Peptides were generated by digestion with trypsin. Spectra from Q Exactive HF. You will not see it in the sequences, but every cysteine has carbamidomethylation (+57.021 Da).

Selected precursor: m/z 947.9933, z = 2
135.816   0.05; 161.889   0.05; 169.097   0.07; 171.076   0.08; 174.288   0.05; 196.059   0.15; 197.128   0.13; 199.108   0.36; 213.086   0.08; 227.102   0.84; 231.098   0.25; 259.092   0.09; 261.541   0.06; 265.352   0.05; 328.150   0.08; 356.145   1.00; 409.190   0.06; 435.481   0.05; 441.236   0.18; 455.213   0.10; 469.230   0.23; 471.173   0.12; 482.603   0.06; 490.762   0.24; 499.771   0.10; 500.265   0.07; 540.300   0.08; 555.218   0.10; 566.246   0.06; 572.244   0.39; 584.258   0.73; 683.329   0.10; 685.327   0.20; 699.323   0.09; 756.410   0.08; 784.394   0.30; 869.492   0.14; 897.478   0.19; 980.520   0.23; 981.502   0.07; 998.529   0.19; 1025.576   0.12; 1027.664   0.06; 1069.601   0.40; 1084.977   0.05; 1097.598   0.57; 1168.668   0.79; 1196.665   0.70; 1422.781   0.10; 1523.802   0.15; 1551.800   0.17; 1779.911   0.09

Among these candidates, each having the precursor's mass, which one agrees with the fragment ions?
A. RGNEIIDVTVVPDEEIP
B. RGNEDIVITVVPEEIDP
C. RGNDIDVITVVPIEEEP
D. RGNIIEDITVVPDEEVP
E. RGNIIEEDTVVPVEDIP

Selected: B, RGNEDIVITVVPEEIDP.

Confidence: 99%
Fragment assignments:
  231.098 y2
  699.323 y6
  572.244 b5
  685.327 b6
  784.394 b7
  897.478 b8
  998.529 b9
  499.771 b9^2
  1097.598 b10
  1196.665 b11
  1551.800 b14
  1779.911 b16
  213.086 y2-H2O
  455.213 y4-H2O
  584.258 y5-H2O
  555.218 b5-NH3
  980.520 b9-H2O
  981.502 b9-NH3
  490.762 b9-H2O^2
  540.300 b10-H2O^2
  1069.601 a10
  1168.668 a11
  1523.802 a14
  197.128 int. VP
  199.108 int. PE-CO
  227.102 int. PE
  259.092 int. EE
  356.145 int. PEE
  469.230 int. PEEI